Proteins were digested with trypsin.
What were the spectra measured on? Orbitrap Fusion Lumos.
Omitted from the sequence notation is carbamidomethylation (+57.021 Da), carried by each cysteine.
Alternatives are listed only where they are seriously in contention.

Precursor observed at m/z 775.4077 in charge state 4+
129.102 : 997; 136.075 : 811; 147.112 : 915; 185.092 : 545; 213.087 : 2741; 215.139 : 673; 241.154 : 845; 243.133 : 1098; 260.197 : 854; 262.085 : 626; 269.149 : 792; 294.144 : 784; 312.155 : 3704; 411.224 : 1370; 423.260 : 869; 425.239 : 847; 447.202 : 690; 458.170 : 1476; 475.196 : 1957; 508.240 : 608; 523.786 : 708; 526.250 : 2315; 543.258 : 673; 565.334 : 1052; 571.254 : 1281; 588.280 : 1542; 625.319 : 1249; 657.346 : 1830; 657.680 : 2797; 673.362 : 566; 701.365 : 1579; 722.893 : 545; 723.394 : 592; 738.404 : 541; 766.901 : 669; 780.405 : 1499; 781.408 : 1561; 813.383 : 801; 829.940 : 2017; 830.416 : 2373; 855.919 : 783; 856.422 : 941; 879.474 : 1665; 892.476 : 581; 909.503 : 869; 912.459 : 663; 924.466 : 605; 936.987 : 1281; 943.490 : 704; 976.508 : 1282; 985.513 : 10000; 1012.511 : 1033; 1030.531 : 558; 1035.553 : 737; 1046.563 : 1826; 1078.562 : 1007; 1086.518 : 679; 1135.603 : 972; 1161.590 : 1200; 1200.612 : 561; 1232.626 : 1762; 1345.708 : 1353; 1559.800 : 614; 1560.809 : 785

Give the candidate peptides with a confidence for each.
GGM[Oxidation]NVILEISVPDVVDVLADHKTDAAYLK - confident, 99%

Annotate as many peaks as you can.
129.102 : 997 y1-H2O; 136.075 : 811 imm(Y); 147.112 : 915 y1; 185.092 : 545 PD-CO internal; 213.087 : 2741 PD internal; 215.139 : 673 LE-CO internal; 241.154 : 845 unknown; 243.133 : 1098 LE internal; 260.197 : 854 y2; 262.085 : 626 b3; 269.149 : 792 unknown; 294.144 : 784 unknown; 312.155 : 3704 VPD internal; 411.224 : 1370 VPDV internal; 423.260 : 869 y3; 425.239 : 847 unknown; 447.202 : 690 a5; 458.170 : 1476 b5-NH3; 475.196 : 1957 b5; 508.240 : 608 unknown; 523.786 : 708 y9^2+; 526.250 : 2315 PDVVD internal; 543.258 : 673 unknown; 565.334 : 1052 y5; 571.254 : 1281 b6-NH3; 588.280 : 1542 b6; 625.319 : 1249 PDVVDV internal; 657.346 : 1830 y18^3+; 657.680 : 2797 y18^3+ iso1; 673.362 : 566 y12^2+; 701.365 : 1579 b7; 722.893 : 545 y13^2+; 723.394 : 592 y13^2+ iso1; 738.404 : 541 unknown; 766.901 : 669 unknown; 780.405 : 1499 y14^2+; 781.408 : 1561 y7; 813.383 : 801 b8-NH3; 829.940 : 2017 y15^2+; 830.416 : 2373 unknown; 855.919 : 783 unknown; 856.422 : 941 unknown; 879.474 : 1665 y16^2+; 892.476 : 581 y8-NH3; 909.503 : 869 y8; 912.459 : 663 unknown; 924.466 : 605 unknown; 936.987 : 1281 y17^2+; 943.490 : 704 b9; 976.508 : 1282 y18-H2O^2+; 985.513 : 10000 y18^2+; 1012.511 : 1033 b10-H2O; 1030.531 : 558 b10; 1035.553 : 737 unknown; 1046.563 : 1826 y9; 1078.562 : 1007 y20^2+; 1086.518 : 679 unknown; 1135.603 : 972 unknown; 1161.590 : 1200 y10; 1200.612 : 561 unknown; 1232.626 : 1762 y11; 1345.708 : 1353 y12; 1559.800 : 614 y14; 1560.809 : 785 y14 iso1